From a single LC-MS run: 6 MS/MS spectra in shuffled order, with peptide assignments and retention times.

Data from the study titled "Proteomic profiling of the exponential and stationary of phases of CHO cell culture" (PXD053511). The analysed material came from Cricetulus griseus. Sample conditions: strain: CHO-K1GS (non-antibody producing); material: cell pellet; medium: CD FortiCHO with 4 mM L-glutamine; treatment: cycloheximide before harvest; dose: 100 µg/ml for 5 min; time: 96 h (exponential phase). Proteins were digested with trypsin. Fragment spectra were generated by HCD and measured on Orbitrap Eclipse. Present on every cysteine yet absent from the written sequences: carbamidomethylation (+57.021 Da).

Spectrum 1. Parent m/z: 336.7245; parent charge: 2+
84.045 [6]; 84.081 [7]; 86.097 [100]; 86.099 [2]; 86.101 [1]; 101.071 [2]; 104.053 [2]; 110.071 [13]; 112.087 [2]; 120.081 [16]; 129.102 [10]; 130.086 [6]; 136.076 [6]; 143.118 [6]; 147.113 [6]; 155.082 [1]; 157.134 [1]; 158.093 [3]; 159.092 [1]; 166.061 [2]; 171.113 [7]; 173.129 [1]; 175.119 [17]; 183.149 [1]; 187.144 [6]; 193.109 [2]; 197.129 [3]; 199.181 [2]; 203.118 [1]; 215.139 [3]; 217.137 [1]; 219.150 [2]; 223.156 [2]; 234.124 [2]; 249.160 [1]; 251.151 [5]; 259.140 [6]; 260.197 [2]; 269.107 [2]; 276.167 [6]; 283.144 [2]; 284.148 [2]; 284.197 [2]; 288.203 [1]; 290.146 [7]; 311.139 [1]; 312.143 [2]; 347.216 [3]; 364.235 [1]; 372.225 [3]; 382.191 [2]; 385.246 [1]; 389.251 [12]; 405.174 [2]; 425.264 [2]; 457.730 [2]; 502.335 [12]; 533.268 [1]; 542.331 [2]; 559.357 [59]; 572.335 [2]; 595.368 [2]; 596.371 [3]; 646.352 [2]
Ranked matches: {"LGLGGKK": 0.85, "another sequence or form": 0.15}
Fragment ions: 147.11 (y1+); 389.25 (y4+); 502.34 (y5+); 559.36 (y6+); 171.11 (b2+); 284.20 (b3+); 129.10 (y1-H2O+); 130.09 (y1-NH3+); 372.23 (y4-NH3+); 542.33 (y6-NH3+); 143.12 (a2+); 84.08 (imm. K-NH3); 86.10 (imm. L/I)
Elution time: 42.8 minutes

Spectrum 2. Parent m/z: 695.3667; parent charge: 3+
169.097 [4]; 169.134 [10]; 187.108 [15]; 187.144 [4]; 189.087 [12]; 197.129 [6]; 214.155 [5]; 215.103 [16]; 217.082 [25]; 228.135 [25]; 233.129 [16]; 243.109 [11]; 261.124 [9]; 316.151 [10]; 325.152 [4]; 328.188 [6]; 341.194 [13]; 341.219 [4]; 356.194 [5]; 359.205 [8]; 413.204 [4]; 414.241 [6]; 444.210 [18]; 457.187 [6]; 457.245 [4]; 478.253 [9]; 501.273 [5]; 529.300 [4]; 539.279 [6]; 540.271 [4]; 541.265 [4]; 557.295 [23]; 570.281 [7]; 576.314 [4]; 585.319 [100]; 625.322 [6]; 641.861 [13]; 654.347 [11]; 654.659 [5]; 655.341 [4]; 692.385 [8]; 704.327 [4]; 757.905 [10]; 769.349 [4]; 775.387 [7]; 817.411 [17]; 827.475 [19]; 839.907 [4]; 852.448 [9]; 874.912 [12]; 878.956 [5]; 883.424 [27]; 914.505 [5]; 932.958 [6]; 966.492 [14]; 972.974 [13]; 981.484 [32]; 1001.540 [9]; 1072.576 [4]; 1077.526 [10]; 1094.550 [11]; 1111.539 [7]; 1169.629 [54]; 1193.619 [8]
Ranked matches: {"DVINQMTIPASSPATAKPSR": 0.99}
Fragment ions: 359.21 (y3+); 827.48 (y8+); 414.24 (y8++); 914.51 (y9+); 1001.54 (y10+); 501.27 (y10++); 1072.58 (y11+); 1169.63 (y12+); 585.32 (y12++); 641.86 (y13++); 692.39 (y14++); 757.91 (y15++); 878.96 (y17++); 215.10 (b2+); 328.19 (b3+); 341.19 (y3-H2O+); 576.31 (y12-H2O++); 187.11 (a2+); 169.10 (int(PA)); 228.14 (int(IN)); 243.11 (int(NQ)); 356.19 (int(INQ))
Likely co-fragmented peptide: SEVQIPYPVSENNQVQNGVAFHHGK (4+, m/z 695.35): 217.08 (b2+); 316.15 (b3+); 444.21 (b4+); 478.25 (y4+); 557.30 (b5+); 625.32 (y5+); 654.35 (b6+); 817.41 (b7+); 852.45 (y8+); 966.49 (y9+); 1094.55 (y10+); 1193.62 (y11+)
Elution time: 56.0 minutes

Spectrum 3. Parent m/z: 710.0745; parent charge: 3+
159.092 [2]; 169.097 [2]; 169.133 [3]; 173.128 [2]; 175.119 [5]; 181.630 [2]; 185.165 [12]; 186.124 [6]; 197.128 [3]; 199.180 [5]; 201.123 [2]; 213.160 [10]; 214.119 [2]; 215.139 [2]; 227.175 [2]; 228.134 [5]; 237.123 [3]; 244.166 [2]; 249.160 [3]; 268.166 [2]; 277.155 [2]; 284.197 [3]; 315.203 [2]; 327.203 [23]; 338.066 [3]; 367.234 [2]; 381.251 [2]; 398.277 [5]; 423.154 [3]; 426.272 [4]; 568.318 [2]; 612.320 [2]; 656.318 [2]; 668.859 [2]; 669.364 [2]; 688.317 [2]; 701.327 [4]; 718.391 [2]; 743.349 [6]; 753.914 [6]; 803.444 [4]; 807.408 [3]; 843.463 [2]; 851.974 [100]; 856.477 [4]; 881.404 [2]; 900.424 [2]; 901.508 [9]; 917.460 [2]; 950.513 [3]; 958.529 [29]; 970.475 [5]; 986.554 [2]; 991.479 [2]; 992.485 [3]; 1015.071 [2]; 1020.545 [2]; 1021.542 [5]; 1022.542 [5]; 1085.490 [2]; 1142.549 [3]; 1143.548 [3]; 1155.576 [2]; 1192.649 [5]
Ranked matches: {"VLNVPVAVIAGNRPNYLYR": 0.99}
Fragment ions: 175.12 (y1+); 612.32 (y10++); 668.86 (y11++); 718.39 (y12++); 753.91 (y13++); 803.44 (y14++); 851.97 (y15++); 901.51 (y16++); 958.53 (y17++); 1015.07 (y18++); 213.16 (b2+); 327.20 (b3+); 426.27 (b4+); 843.46 (y15-NH3++); 185.17 (a2+); 398.28 (a4+); 169.13 (int(VP-CO)); 186.12 (int(NV-CO)); 197.13 (int(VP)); 214.12 (int(NV)); 228.13 (int(LN)); 249.16 (int(YL-CO)); 268.17 (int(PVA)); 277.16 (int(YL)); 284.20 (int(AVI)); 367.23 (int(VPVA)); 669.36 (y11++ iso1)
Elution time: 77.1 minutes

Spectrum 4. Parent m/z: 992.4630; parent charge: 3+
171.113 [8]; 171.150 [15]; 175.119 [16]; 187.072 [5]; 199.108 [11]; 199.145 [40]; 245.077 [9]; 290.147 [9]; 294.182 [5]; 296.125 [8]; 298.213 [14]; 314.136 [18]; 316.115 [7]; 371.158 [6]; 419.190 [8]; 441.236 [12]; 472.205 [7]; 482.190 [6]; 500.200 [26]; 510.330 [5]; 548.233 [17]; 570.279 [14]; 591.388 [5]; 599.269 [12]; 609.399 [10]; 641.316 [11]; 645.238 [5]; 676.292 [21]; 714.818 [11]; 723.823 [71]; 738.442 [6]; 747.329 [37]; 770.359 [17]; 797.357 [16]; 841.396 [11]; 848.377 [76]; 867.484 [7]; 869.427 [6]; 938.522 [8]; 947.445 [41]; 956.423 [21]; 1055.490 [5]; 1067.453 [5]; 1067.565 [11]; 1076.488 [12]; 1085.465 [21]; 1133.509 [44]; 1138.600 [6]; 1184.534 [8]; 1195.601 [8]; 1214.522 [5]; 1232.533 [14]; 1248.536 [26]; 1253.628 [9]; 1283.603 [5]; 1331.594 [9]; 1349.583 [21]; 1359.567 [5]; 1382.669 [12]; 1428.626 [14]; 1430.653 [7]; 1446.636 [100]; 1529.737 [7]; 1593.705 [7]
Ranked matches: {"VVVPTIEEAEADEFPTDGEVTAQEEDR": 0.99}
Fragment ions: 175.12 (y1+); 290.15 (y2+); 419.19 (y3+); 548.23 (y4+); 676.29 (y5+); 747.33 (y6+); 848.38 (y7+); 947.45 (y8+); 1076.49 (y9+); 1133.51 (y10+); 1248.54 (y11+); 1349.58 (y12+); 1446.64 (y13+); 723.82 (y13++); 1593.71 (y14+); 797.36 (y14++); 199.15 (b2+); 298.21 (b3+); 609.40 (b6+); 738.44 (b7+); 867.48 (b8+); 938.52 (b9+); 1067.57 (b10+); 1138.60 (b11+); 1253.63 (b12+); 1382.67 (b13+); 1529.74 (b14+); 1428.63 (y13-H2O+); 714.82 (y13-H2O++); 591.39 (b6-H2O+); 171.15 (a2+); 171.11 (int(PT-CO)); 187.07 (int(AD)); 199.11 (int(PT)); 245.08 (int(DE)); 296.13 (int(PTD-H2O)); 314.14 (int(PTD)); 316.12 (int(EAD)); 371.16 (int(PTDG)); 441.24 (int(PTIE)); 500.20 (int(PTDGE)); 570.28 (int(PTIEE)); 599.27 (int(PTDGEV)); 641.32 (int(PTIEEA))
Elution time: 85.8 minutes

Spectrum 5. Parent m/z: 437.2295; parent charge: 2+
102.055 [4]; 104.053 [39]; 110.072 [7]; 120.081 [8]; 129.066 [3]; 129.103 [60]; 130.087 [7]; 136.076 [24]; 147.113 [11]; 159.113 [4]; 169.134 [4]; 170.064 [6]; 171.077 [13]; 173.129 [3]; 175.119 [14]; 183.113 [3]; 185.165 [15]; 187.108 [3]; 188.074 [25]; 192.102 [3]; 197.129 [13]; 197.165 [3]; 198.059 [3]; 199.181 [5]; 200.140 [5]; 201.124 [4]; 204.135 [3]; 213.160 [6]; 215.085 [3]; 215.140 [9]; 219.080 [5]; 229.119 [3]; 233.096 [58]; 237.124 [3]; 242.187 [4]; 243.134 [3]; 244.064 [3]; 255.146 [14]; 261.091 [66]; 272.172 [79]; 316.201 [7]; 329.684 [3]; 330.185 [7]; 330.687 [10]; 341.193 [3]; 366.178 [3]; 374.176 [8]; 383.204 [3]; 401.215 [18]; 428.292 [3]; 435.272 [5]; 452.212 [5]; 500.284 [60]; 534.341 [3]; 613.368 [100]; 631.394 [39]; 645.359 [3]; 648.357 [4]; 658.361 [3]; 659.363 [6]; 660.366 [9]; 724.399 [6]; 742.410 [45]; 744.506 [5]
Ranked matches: {"MEIVEPR": 0.99}
Fragment ions: 175.12 (y1+); 272.17 (y2+); 401.22 (y3+); 500.28 (y4+); 613.37 (y5+); 742.41 (y6+); 261.09 (b2+); 374.18 (b3+); 255.15 (y2-NH3+); 383.20 (y3-H2O+); 724.40 (y6-H2O+); 233.10 (a2+); 185.17 (int(IV-CO)); 201.12 (int(VE-CO)); 213.16 (int(IV)); 215.14 (int(EI-CO)); 229.12 (int(VE)); 243.13 (int(EI)); 102.06 (imm. E); 104.05 (imm. M)
Elution time: 37.1 minutes

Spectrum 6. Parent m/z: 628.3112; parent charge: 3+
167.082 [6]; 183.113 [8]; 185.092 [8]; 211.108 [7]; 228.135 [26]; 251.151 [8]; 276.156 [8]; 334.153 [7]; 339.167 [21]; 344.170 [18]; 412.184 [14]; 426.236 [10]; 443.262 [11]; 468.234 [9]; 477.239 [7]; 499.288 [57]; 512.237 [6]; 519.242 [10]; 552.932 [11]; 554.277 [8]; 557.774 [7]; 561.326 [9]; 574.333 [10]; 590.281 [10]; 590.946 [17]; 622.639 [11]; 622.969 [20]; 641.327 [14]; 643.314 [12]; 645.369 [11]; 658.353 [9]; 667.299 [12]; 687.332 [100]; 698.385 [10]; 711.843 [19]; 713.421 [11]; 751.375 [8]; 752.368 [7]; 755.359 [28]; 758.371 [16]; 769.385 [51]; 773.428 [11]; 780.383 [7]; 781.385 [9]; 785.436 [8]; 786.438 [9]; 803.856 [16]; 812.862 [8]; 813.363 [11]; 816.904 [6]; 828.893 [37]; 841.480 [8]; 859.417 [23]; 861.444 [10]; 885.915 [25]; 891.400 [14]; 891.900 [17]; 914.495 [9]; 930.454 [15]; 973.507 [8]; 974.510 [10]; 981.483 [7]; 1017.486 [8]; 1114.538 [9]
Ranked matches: {"TPVQSQQPSATAPAGADEK": 0.99}
Fragment ions: 276.16 (y2+); 519.24 (y5+); 590.28 (y6+); 687.33 (y7+); 344.17 (y7++); 758.37 (y8+); 859.42 (y9+); 930.45 (y10+); 1017.49 (y11+); 1114.54 (y12+); 557.77 (y12++); 426.24 (b4+); 641.33 (b6+); 769.39 (b7+); 751.38 (b7-H2O+); 622.64 (precursor-NH3+++); 412.18 (int(PAGAD)); 622.97 (precursor-NH3+++ iso1)
Elution time: 27.4 minutes